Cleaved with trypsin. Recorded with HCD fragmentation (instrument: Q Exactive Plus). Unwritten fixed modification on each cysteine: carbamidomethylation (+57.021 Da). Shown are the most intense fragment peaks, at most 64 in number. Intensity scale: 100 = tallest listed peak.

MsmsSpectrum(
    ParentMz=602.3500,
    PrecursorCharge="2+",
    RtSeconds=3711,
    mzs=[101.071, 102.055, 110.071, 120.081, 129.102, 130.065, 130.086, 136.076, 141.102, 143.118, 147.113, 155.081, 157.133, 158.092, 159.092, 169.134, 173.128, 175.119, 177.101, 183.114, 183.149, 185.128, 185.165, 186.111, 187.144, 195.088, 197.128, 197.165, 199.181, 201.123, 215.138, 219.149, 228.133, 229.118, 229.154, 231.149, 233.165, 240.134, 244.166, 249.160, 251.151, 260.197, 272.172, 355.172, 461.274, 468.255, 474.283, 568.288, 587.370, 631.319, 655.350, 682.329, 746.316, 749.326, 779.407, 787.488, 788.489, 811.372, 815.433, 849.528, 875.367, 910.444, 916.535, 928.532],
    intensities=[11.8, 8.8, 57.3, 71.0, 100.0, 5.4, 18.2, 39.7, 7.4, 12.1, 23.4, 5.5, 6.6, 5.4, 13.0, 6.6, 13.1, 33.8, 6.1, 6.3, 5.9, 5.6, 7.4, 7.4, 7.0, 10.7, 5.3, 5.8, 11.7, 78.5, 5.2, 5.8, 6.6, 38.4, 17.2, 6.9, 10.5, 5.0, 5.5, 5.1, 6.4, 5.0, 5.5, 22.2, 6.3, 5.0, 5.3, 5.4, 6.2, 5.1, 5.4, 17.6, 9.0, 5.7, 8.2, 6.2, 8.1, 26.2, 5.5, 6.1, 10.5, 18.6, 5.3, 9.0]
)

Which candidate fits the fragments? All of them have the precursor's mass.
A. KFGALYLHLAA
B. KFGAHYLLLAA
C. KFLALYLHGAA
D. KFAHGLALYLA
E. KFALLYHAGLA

C (KFLALYLHGAA). Ion types: b and y; matched: 1 for A, 1 for B, 6 for C, 1 for D and 3 for E.

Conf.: firm, 99%
Annotation: imm. H at 110.071 | imm. F at 120.081 | imm. Y at 136.076 | y4 at 355.172 | internal LALY at 461.274 | y5 at 468.255 | y6 at 631.319 | y8 at 815.433 | b7 at 849.528 | y9 at 928.532